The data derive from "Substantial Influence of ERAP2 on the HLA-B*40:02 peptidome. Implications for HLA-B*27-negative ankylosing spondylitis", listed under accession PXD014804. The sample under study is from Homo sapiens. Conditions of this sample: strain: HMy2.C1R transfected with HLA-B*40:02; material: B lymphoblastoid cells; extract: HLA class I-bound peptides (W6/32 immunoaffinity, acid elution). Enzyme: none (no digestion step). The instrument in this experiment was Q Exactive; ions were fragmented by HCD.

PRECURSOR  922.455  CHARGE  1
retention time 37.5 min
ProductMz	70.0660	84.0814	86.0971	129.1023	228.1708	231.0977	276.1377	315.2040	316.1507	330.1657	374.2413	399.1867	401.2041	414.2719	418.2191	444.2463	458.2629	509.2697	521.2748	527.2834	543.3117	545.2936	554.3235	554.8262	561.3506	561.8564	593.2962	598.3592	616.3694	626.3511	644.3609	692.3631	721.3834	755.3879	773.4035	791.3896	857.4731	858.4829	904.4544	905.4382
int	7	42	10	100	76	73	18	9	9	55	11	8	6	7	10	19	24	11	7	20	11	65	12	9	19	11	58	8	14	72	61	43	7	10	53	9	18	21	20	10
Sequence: TEVKSVEM (prob. 99%)
Formula: C38H67N9O15S
Calculated monoisotopic mass: 921.4477 Da
Intensity explained: 68%
Bond coverage: 6 of 7
Precursor neutral mass: 921.448 Da
Peaks accounted for: imm. K-NH3 (84.0814), internal-VK (228.1708), b2 (231.0977), internal-VKS (315.2040), internal-SVE (316.1507), b3 (330.1657), internal-VKSV (414.2719), internal-EVKS (444.2463), b4 (458.2629), b5-H2O (527.2834), b5 (545.2936), y5 (593.2962), a6 (616.3694), b6-H2O (626.3511), b6 (644.3609), y6 (692.3631), b7-H2O (755.3879), b7 (773.4035)